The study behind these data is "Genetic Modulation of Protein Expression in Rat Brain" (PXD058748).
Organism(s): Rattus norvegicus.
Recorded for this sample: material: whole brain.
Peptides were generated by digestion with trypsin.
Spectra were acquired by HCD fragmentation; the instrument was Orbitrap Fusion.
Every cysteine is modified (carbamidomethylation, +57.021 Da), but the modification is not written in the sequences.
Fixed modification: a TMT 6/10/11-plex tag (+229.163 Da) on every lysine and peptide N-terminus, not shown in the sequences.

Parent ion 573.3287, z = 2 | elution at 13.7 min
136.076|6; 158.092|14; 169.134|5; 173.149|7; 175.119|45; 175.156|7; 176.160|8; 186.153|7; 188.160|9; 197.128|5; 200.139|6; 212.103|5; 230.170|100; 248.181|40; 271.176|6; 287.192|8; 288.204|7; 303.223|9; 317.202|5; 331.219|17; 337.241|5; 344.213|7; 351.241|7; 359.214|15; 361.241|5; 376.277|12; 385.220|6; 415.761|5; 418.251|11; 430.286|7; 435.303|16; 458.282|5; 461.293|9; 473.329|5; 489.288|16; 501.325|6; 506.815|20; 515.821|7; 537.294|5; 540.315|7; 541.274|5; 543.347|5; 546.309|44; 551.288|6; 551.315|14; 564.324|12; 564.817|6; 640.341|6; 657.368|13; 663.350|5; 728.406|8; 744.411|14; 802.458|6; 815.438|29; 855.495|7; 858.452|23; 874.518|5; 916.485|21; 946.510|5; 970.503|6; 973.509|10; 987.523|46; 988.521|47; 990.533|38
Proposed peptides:
1) TSAGPTNLR [almost certain, 99%]
Calculated monoisotopic mass: 1144.6403 Da; Precursor mass error: +2.2 ppm; Matched intensity: 45%; From protein: Suppressor of cytokine signaling 2 (Socs2, O88582); Organism: Rattus norvegicus; Observed mass: 1144.643 Da; Order not shown by the fragments: P5-T6
Ions assigned: 175.119 y1+; 288.204 y2+; 657.368 y6+; 728.406 y7+; 815.438 y8+; 331.219 b1+; 418.251 b2+; 489.288 b3+; 546.309 b4+; 744.411 b6+; 858.452 b7+; 158.092 y1-NH3+; 271.176 y2-NH3+; 385.220 y3-NH3+; 640.341 y6-NH3+; 303.223 a1+; 461.293 a3+; 564.324 p-H2O++; 564.817 p-NH3++; 230.170 cleaved tag